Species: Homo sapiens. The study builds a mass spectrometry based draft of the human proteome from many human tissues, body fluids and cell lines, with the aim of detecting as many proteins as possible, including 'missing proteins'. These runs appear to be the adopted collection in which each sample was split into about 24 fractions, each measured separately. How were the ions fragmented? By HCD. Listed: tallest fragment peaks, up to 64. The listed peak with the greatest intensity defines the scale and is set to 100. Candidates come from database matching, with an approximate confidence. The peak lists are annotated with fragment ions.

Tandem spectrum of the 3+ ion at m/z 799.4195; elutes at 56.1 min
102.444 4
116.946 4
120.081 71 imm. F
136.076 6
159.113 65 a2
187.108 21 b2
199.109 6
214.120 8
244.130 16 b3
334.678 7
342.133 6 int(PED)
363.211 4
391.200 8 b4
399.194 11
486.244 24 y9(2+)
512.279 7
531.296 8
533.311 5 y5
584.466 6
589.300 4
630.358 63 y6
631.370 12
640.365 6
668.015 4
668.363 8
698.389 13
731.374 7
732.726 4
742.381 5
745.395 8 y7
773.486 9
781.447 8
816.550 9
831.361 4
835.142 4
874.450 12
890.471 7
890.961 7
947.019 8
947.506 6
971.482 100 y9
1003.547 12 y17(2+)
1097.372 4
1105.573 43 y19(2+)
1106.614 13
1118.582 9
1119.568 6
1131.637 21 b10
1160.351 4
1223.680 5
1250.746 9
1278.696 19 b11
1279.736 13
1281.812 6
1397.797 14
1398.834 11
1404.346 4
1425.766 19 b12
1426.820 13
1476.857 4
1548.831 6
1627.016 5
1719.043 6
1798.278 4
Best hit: SVGFLLRPFNFFPEDPSLASR (prob. 90%)
PTMs: none
Elemental formula: C113H166N28O30
Theoretical neutral mass: 2395.2325 Da
Mass error: +1.8 ppm
Share of listed intensity explained: 59%
Backbone bonds with an ion: 9 of 20
Protein match: Diamine oxidase [copper-containing] (AOC1, P19801)
Location: 691-711
Neutral mass: 2395.237 Da
Stretches of unproven order: S1-V2, L5-N10, P13-E14, S17-R21